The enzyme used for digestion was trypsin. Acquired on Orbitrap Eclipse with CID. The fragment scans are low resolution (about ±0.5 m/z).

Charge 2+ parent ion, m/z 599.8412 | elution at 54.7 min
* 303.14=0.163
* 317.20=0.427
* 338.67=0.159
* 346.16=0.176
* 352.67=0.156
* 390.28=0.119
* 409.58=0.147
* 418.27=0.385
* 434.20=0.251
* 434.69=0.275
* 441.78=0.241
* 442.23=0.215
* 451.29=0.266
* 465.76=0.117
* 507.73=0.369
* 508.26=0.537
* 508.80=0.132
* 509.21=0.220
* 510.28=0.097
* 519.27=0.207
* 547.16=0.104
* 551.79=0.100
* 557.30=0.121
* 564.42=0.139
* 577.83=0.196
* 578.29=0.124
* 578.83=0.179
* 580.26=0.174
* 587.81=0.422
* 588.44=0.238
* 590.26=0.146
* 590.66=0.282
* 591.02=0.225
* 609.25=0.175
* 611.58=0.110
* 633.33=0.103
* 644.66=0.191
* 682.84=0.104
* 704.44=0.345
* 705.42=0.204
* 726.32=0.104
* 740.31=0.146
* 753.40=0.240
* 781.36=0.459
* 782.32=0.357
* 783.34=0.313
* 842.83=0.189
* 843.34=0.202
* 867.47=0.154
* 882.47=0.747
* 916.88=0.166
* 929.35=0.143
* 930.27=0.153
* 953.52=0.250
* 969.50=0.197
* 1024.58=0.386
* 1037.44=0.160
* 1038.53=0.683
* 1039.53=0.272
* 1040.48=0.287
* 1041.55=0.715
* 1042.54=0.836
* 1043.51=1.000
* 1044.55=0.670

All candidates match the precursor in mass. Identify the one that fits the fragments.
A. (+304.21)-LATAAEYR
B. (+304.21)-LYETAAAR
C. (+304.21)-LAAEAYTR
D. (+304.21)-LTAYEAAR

Choice D, (+304.21)-LTAYEAAR. Matched ions (b and y): 6 for A, 6 for B, 4 for C and 10 for D.

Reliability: very strong, 99%
What each peak is: y3 317.20, y5 609.25, y7 781.36, b1 418.27, b2 519.27, b4 753.40, b5 882.47, b6 953.52, b7 1024.58, a1 390.28, precursor-H2O²⁺ 591.02